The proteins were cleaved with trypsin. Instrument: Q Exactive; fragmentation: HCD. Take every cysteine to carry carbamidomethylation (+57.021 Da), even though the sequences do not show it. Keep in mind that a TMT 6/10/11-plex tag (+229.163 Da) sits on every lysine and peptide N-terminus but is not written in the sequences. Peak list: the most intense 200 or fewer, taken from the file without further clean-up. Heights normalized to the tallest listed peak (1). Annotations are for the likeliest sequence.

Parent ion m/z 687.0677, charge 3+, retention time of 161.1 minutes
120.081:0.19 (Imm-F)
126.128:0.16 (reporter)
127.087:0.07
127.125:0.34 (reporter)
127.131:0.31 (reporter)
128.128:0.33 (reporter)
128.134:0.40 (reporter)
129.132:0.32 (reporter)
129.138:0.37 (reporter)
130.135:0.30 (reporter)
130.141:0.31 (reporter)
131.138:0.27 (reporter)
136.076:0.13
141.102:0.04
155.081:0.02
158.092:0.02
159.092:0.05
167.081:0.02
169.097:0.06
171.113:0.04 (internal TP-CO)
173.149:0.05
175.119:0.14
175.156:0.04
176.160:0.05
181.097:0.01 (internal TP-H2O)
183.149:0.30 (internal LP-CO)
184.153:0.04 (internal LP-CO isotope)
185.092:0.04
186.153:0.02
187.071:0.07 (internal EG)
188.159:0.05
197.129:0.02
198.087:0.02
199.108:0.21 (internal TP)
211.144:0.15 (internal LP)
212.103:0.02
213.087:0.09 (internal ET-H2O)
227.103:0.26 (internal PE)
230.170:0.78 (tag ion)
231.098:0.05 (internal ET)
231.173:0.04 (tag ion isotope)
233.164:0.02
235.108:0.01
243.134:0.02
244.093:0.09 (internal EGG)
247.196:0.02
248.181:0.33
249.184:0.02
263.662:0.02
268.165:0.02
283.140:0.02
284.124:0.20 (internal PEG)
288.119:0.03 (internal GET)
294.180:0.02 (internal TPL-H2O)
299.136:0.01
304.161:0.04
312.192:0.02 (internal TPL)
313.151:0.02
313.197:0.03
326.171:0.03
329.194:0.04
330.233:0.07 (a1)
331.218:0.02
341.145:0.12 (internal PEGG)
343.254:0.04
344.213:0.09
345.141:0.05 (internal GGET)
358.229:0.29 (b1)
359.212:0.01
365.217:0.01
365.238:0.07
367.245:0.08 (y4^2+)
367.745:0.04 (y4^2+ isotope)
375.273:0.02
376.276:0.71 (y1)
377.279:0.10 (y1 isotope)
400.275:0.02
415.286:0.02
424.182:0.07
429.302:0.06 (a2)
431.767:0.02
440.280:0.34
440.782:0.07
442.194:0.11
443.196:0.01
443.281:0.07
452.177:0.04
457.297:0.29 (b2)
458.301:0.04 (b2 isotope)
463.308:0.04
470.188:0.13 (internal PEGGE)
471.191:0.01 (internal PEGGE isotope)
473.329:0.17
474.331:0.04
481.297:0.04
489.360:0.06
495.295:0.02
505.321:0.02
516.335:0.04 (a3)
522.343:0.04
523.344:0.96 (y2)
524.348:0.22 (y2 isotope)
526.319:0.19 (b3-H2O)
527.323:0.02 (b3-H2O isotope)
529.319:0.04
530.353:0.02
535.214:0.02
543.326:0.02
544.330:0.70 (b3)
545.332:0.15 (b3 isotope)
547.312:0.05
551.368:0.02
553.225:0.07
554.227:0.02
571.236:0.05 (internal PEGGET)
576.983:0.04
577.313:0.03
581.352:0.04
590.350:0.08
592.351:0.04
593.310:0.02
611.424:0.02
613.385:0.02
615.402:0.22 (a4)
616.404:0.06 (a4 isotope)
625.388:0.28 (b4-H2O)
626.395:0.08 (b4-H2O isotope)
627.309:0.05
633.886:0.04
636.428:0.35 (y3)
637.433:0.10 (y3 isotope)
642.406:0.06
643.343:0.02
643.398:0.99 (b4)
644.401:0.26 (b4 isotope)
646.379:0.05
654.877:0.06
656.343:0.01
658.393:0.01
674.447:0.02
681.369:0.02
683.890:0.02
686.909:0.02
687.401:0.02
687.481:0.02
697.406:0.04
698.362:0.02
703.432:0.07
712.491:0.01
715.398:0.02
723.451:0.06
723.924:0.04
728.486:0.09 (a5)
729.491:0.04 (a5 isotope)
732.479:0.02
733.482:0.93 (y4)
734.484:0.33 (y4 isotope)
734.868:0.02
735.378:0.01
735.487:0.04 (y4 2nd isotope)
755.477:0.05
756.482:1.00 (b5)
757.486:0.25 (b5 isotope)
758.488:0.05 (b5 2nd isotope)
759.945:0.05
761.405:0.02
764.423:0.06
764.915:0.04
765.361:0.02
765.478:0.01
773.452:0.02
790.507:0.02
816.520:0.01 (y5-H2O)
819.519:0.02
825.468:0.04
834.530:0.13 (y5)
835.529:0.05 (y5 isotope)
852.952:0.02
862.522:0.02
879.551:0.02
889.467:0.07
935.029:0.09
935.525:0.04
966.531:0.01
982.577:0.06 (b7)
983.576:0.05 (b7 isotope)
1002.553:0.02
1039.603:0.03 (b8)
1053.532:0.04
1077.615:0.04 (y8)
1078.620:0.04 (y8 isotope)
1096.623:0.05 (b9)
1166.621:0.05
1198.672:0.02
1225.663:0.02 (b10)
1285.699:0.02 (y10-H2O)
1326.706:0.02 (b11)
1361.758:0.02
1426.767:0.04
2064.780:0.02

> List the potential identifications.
{"QVSVLPEGGETPLFK": 0.99}

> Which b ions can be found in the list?
b1, b2, b3, b4, b5, b7, b8, b9, b10 and b11.

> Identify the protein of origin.
Gelsolin (GSN, P06396), residues 376 to 390 (shared; other genes: 1).

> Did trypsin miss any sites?
No, none.